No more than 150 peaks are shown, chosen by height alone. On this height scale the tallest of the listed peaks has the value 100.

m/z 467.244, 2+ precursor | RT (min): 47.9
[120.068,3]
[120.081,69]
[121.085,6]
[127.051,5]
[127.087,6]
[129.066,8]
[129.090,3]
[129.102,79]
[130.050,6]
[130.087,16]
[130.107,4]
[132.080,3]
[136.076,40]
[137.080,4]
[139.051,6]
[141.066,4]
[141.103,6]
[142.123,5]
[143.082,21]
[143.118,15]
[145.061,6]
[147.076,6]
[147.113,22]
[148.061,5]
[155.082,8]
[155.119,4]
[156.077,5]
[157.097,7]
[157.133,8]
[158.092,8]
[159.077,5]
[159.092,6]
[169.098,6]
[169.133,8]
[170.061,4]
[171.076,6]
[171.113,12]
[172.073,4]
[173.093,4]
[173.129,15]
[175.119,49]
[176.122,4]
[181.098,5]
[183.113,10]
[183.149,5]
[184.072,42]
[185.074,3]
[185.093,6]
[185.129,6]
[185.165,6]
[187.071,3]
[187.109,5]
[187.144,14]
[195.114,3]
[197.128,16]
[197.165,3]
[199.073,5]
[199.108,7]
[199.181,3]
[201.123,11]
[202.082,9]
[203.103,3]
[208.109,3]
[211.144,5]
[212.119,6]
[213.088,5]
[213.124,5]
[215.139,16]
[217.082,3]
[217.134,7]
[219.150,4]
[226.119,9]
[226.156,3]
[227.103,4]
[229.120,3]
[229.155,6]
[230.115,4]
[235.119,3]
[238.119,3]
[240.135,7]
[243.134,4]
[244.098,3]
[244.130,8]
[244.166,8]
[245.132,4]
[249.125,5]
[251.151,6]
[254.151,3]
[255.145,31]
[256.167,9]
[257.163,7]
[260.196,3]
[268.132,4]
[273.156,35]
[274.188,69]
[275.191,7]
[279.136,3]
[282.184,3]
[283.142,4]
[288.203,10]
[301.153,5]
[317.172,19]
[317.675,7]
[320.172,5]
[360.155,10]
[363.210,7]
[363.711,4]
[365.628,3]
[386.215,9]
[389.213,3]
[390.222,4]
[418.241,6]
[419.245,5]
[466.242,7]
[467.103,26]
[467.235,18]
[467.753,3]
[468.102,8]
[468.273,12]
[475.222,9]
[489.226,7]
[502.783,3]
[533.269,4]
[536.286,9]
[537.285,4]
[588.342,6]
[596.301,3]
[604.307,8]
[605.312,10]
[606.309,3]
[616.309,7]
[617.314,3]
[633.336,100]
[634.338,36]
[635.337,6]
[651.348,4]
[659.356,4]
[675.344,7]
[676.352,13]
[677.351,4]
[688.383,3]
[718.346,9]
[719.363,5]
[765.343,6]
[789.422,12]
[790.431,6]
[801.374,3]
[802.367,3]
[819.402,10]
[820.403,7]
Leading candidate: GSGVPFDVR
Certainty: 95%
Share of listed intensity explained: 39%
Cleavages seen: 7 of 8
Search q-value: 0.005
Fragment assignments:
120.081 → imm(F)
121.085 → imm(F) isotope
127.051 → b2-H2O
145.061 → b2
158.092 → y1-NH3
175.119 → y1
176.122 → y1 isotope
184.072 → b3-H2O
185.074 → b3-H2O isotope
202.082 → b3
226.119 → internal-SGV-H2O
244.130 → internal-SGV
254.151 → internal-GVP
257.163 → y2-NH3
273.156 → a4
274.188 → y2
275.191 → y2 isotope
283.142 → b4-H2O
301.153 → b4
317.172 → y5++
317.675 → y5++ isotope
360.155 → internal-PFD
386.215 → y7-H2O++
389.213 → y3
536.286 → y4
537.285 → y4 isotope
616.309 → y5-NH3
617.314 → y5-NH3 isotope
633.336 → y5
634.338 → y5 isotope
635.337 → y5 2nd isotope
789.422 → y7
790.431 → y7 isotope

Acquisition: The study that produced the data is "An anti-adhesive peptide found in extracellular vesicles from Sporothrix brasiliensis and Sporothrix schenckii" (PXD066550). Taxon: Sporothrix sp. Protein cleavage by trypsin. Acquired on Orbitrap Exploris 480 with HCD.